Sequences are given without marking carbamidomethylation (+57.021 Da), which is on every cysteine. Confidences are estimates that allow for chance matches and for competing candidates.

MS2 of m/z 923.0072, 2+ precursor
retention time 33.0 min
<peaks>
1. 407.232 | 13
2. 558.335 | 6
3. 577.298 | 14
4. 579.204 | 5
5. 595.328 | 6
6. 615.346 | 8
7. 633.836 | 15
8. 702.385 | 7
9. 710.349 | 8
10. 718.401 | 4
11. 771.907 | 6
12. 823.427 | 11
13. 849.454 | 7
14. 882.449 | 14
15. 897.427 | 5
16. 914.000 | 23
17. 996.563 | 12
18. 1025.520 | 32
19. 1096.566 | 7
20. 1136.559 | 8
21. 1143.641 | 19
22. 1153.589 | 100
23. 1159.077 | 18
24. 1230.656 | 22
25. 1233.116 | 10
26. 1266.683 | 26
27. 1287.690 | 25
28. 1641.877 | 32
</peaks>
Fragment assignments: y6 558.335, y7 615.346, y8 702.385, b7-H2O 718.401, b15 2+ 771.907, y9 849.454, p-H2O 2+ 914.000, b9 996.563, b10 1143.641, b11 1230.656, b12 1287.690, b16 1641.877
Assignment: PNRPIASFIFSGPTGVGK
Est. probability: 0.90
Formula: C85H133N23O23
Precursor mass error: +2.9 ppm
Intensity explained: 37%
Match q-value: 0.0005
Measured neutral mass: 1844.000 Da
Residues whose order the peaks leave open: P1-I9, P13-G15, G17-K18

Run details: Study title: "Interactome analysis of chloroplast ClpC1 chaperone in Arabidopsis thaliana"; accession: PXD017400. The sample under study is from Arabidopsis thaliana. Cleavage enzyme: trypsin. Data were collected on Q Exactive.